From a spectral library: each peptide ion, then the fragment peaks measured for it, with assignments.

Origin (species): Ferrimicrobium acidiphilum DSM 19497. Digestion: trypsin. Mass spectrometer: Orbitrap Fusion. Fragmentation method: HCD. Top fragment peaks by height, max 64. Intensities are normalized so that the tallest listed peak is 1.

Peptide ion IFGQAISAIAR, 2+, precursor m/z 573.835
(886.5115 | 1.000) "y9"
(701.4313 | 0.385) "y7"
(233.1645 | 0.338) "a2"
(630.3939 | 0.279) "y6"
(517.3079 | 0.251) "y5"
(173.3990 | 0.212)
(1033.5841 | 0.194) "y10"
(120.0804 | 0.155) "imm(F)"
(261.1594 | 0.153) "b2"
(829.4929 | 0.123) "y8"
(333.1544 | 0.069) "internal FGQ"
(869.4850 | 0.061) "y9-17"
(404.1953 | 0.057) "internal FGQA"
(257.1237 | 0.041) "internal GQA"
(430.2767 | 0.041) "y4"
(472.2560 | 0.039)
(936.4896 | 0.036)
(246.1546 | 0.036) "y2"
(244.1651 | 0.035)
(489.2843 | 0.032)
(186.0867 | 0.032) "internal GQ"
(406.2476 | 0.030) "y8-18^2"
(492.7148 | 0.029)
(201.4656 | 0.024)
(174.5697 | 0.022)
(170.0499 | 0.021)
(149.2796 | 0.020)
(107.8205 | 0.018)
(112.0499 | 0.015)
(111.4206 | 0.014)
Match confidence: 0.99

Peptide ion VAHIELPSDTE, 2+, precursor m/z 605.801
(173.3875 | 1.000)
(663.3862 | 0.565) "b6"
(173.4063 | 0.467)
(862.3942 | 0.252)
(749.3033 | 0.205)
(148.0607 | 0.198) "y1"
(550.3018 | 0.160) "b5"
(249.1072 | 0.150) "y2"
(308.1701 | 0.145) "b3"
(548.2243 | 0.143) "y5"
(350.1453 | 0.140)
(250.9023 | 0.127)
(361.8027 | 0.117)
(298.4114 | 0.116)
(227.3887 | 0.103)
(144.1116 | 0.101)
(136.0620 | 0.098)
(173.0924 | 0.098)
(167.7656 | 0.097)
Match confidence: 0.99

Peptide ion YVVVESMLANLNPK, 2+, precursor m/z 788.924
(1116.5767 | 1.000) "y10"
(1215.6415 | 0.995) "y11"
(987.5319 | 0.988) "y9"
(263.1394 | 0.855) "b2"
(1314.7148 | 0.712) "y12"
(173.3996 | 0.687)
(362.2081 | 0.671) "b3"
(769.4561 | 0.532) "y7"
(235.1448 | 0.519) "a2"
(656.3745 | 0.445) "y6"
(900.5027 | 0.315) "y8"
(585.3342 | 0.251) "y5"
(358.2105 | 0.217) "y3"
(244.1656 | 0.192) "y2"
(136.0759 | 0.165) "imm(Y)"
(199.1441 | 0.147) "internal VV"
(471.2959 | 0.102) "y4"
(659.3481 | 0.101) "b6-18"
(518.2867 | 0.097)
(808.3934 | 0.096) "b7"
(176.6234 | 0.090)
(290.9375 | 0.087)
(245.1290 | 0.077) "b2-18"
(193.5153 | 0.076)
(152.4918 | 0.073)
(141.7375 | 0.073)
(165.1480 | 0.068)
Match confidence: 0.99